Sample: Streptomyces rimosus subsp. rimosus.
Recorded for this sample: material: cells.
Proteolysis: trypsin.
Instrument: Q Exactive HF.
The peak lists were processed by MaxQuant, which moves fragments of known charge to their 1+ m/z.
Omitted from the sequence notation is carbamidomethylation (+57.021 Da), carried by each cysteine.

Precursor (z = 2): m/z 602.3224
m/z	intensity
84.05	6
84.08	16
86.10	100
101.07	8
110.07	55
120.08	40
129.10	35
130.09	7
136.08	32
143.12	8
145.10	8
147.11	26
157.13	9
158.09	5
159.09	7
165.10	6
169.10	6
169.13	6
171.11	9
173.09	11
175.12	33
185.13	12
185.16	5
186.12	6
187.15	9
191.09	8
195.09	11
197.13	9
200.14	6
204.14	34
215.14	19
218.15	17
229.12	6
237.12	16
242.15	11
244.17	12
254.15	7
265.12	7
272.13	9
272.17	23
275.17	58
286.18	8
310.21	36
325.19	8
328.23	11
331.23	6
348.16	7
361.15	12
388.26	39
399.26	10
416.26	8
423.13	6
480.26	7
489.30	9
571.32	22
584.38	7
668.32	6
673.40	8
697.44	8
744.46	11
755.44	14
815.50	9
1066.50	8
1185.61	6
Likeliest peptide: TAFEALPEAVR
Posterior probability: 90%
Mods: none | Molecular formula: C54H86N14O17 | Calculated monoisotopic mass: 1202.6295 Da | Backbone bonds with an ion: 4 of 10 | Protein: Uncharacterized protein (SRIMR7_17930, A0ABY3Z146) | Location: 68-78 | Precursor neutral mass: 1202.630 Da
Assigned peaks: immonium L/I = 86.10, immonium F = 120.08, y1 = 175.12, y5 = 571.32, y7 = 755.44, b2 = 173.09, a2 = 145.10, AFE internal = 348.16, immonium E-H2O = 84.05, y1-NH3 = 158.09